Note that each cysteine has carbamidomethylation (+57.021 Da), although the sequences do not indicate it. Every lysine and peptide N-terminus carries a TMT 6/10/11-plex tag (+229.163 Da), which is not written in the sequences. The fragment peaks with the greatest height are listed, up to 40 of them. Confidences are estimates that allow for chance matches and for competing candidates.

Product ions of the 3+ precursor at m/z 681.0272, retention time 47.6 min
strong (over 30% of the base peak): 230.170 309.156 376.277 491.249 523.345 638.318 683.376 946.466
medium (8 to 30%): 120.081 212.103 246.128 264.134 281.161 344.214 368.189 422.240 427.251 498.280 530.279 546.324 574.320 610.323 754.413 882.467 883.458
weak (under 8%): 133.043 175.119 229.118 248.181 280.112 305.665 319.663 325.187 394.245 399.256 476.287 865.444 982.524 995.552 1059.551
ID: NM(ox)FPPNLVEACFK
Match confidence: 99%
Monoisotopic mass: 2040.0578 Da
Share of listed intensity explained: 83%
Backbone bonds with an ion: 10 of 12
Assigned peaks: 120.081 is imm(F), 133.043 is imm(C(cam)), 212.103 is int PN, 229.118 is int VE, 230.170 is cleaved tag, 309.156 is int PPN, 325.187 is int PNL, 344.214 is b1, 376.277 is y1, 422.240 is int PPNL, 427.251 is b2-CH4SO, 491.249 is b2, 523.345 is y2, 574.320 is b3-CH4SO, 610.323 is a3, 638.318 is b3, 683.376 is y3, 754.413 is y4, 865.444 is y5-H2O, 882.467 is b6-CH4SO, 883.458 is y5, 946.466 is b6, 982.524 is y6, 995.552 is b7-CH4SO, 1059.551 is b7

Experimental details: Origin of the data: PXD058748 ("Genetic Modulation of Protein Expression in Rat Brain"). The origin of the sample is Rattus norvegicus. Experimental condition: material: whole brain. The proteins underwent trypsin digestion. MS2 spectra: HCD, acquired on Orbitrap Fusion.